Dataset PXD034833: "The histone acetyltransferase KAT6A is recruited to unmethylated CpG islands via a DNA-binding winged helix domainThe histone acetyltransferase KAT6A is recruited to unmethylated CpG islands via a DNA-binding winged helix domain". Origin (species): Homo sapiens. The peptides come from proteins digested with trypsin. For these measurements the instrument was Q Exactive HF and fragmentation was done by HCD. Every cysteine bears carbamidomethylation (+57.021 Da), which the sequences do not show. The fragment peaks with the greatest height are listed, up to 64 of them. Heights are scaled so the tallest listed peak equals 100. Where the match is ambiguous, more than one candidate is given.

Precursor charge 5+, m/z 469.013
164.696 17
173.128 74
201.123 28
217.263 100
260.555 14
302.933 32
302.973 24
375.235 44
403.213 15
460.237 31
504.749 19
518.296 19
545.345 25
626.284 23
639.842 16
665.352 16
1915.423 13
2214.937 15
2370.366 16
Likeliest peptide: SLEGTKNNMDENMDESDKRK
Reliability: 0.60
Peak assignments: 173.13 a2, 201.12 b2, 504.75 y8 2+, 626.28 y10 2+